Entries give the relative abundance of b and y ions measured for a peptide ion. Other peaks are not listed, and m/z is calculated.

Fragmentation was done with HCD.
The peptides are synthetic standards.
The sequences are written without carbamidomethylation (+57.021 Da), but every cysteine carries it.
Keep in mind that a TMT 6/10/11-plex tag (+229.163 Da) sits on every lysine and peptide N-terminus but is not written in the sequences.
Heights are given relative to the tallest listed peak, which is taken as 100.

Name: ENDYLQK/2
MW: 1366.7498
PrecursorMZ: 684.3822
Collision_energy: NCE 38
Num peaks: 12
359.213 27 b1
376.276 42 y1
473.256 13 b2
504.334 37 y2
588.283 100 b3
617.418 21 y3
751.346 36 b4
780.482 47 y4
864.430 29 b5
895.509 9 y5
992.489 21 b6
1009.552 15 y6

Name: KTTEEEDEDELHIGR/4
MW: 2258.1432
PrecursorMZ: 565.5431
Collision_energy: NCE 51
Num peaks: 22
175.119 75 y1
232.140 70 y2
241.645 36 y4^2
242.142 11 y6^3
294.218 9 b1^2
344.742 11 b2^2
345.224 100 y3
395.265 23 b3^2
459.787 45 b4^2
482.283 51 y4
524.308 38 b5^2
587.428 9 b1
588.829 15 b6^2
595.367 17 y5
646.343 42 b7^2
688.476 2 b2
710.864 4 b8^2
724.410 8 y6
768.378 8 b9^2
839.437 4 y7
918.566 4 b4
1047.609 2 b5

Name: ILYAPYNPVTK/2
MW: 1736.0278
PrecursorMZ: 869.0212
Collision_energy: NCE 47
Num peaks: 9
343.254 100 b1
376.276 21 y1
456.338 72 b2
477.323 23 y2
576.392 3 y3
619.402 29 b3
673.445 16 y4
690.439 15 b4
787.488 2 y5

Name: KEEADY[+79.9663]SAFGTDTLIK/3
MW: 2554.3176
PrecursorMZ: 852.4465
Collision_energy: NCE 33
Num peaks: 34
294.218 4 b1^2
301.726 2 y3^2
358.739 8 b2^2
376.276 85 y1
423.260 20 b3^2
458.779 13 b4^2
489.360 74 y2
516.292 87 b5^2
562.332 4 y8^2
587.428 4 b1
602.444 31 y3
637.807 23 b6^2
681.323 49 b7^2
703.492 47 y4
716.471 3 b2
716.842 100 b8^2
790.376 69 b9^2
818.518 34 y5
818.887 33 b10^2
845.513 4 b3
869.410 7 b11^2
919.566 19 y6
926.924 33 b12^2
976.588 52 y7
1031.577 6 b5
1033.990 11 b14^2
1090.532 11 b15^2
1123.656 23 y8
1194.693 6 y9
1274.607 4 b6
1281.725 7 y10
1361.639 5 b7
1432.676 7 b8
1524.755 5 y11

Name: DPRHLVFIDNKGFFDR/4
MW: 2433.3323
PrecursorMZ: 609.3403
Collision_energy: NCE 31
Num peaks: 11
175.119 7 y1
299.679 1 b3^2
345.197 87 b1
556.806 9 y7^2
613.003 1 y13^3
661.875 2 b9^2
697.388 100 y15^3
744.396 1 y10^2
754.081 3 b15^3
793.930 1 y11^2
919.002 2 y13^2